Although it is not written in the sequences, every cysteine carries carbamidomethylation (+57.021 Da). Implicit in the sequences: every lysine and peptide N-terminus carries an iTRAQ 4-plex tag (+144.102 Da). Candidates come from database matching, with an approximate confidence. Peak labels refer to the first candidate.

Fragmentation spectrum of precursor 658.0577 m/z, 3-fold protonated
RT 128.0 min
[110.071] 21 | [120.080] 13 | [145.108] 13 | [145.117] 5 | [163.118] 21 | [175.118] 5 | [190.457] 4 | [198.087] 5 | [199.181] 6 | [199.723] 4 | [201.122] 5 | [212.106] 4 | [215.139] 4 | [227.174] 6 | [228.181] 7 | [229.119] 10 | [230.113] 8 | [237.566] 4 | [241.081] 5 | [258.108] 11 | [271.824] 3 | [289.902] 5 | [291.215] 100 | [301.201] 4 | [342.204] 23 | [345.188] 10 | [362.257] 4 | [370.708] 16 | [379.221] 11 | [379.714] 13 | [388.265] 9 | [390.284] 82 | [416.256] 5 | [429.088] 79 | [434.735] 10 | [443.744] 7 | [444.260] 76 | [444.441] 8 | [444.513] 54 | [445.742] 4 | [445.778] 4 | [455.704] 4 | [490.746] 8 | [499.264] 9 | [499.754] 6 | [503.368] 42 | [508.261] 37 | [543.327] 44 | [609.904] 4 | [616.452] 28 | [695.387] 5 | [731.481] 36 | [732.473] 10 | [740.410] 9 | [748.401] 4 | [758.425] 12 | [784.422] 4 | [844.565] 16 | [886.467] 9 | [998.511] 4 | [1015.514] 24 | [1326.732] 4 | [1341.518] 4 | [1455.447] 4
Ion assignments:
| m/z | ion |
|---|---|
| 291.215 | y1 |
| 390.284 | y2 |
| 503.368 | y3 |
| 616.452 | y4 |
| 731.481 | y5 |
| 844.565 | y6 |
| 345.188 | b2 |
| 444.260 | b3 |
| 543.327 | b4 |
| 758.425 | b6 |
| 886.467 | b7 |
| 1015.514 | b8 |
| 740.410 | b6-H2O |
| 199.181 | int(LL-CO) |
| 201.122 | int(LD-CO) |
| 227.174 | int(LL) |
| 229.119 | int(LD) |
| 230.113 | int(TQ) |
| 258.108 | int(QE) |
| 342.204 | int(LLD) |
Match: EAVVNTQELLDLLVK
Reliability: 99%
Mods: only the fixed ones
Elemental formula: C83[13C]6H154N20[15N]2O27
Calculated monoisotopic mass: 1971.1496 Da
Precursor error: +0.9 ppm
Matched intensity: 55%
Bonds covered: 12 of 14
Protein: Pre-mRNA-processing-splicing factor 8 (PRPF8, Q6P2Q9)
Organism: Homo sapiens
Residues the ladder does not order: E1-A2, N5-T6

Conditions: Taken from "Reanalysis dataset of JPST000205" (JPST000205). Organism(s): Homo sapiens. Conditions of this sample: strain: HCT116; material: cells; health: colorectal cancer; itraq mix: metastatic clone (116, 117) vs non-metastatic parent clone (114, 115). The proteins were cleaved with trypsin. Instrument used: LTQ Orbitrap Velos.